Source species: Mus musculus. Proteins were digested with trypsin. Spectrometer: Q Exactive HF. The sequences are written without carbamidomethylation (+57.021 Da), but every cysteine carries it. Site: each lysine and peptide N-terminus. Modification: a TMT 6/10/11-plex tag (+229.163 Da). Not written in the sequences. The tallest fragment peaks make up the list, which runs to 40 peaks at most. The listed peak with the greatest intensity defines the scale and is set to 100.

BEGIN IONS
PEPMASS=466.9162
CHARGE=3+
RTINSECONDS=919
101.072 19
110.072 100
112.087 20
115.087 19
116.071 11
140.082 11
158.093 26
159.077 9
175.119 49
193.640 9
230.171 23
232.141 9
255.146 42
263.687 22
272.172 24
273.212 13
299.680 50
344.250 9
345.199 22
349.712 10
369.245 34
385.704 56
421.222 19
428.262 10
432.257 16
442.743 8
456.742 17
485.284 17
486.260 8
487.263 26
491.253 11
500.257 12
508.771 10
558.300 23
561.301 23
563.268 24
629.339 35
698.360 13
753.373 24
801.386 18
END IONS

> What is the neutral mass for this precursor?
The m/z less the proton mass (1.00728), all multiplied by 3, is 1397.727 Da.

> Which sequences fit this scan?
RPDGDAASQPR
Confidence in the match: 0.99

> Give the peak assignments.
imm(Q) (101.072); imm(R-NH3) (112.087); y1-NH3 (158.093); int(AS) (159.077); y1 (175.119); b1^2+ (193.640); cleaved tag (230.171); y2-NH3 (255.146); y2 (272.172); b3^2+ (299.680); b5^2+ (385.704); b6^2+ (421.222); b7^2+ (456.742); y4 (487.263); b8-H2O^2+ (491.253); b8^2+ (500.257); y5 (558.300); y6 (629.339); b5-NH3 (753.373); y8 (801.386)

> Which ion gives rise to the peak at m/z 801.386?
The ion y8 accounts for m/z 801.386: the last 8 residues (GDAASQPR), charge 1+.